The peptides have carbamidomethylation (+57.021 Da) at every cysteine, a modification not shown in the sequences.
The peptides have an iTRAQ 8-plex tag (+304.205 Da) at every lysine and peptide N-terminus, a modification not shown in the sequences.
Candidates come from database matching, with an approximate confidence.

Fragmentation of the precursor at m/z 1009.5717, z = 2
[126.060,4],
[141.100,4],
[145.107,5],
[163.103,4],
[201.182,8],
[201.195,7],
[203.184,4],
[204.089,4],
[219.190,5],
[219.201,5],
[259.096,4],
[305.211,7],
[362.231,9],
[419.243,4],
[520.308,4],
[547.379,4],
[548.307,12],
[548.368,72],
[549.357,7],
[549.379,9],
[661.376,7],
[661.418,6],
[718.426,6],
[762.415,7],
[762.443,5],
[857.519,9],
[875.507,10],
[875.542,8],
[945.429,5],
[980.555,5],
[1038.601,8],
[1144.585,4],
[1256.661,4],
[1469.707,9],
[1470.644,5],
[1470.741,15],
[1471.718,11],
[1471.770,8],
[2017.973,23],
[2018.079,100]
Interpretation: GWLTIYTSEDPK - 0.99
Modified residues: only the fixed ones | Molecular formula: C79[13C]14H144N20[15N]2O27 | Theoretical neutral mass: 2017.0982 Da | Bonds covered: 6 of 11
Fragment assignments: y2 548.368, y8 1256.661, b1 362.231, b2 548.307, b4 762.443, b5 875.542, b6 1038.601, b10 1470.741, b5-H2O 857.519, whole tag 305.211

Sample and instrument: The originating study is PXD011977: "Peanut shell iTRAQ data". Species of origin: Arachis hypogaea. Proteolysis: trypsin. Measurements were performed with TripleTOF 5600 as the instrument.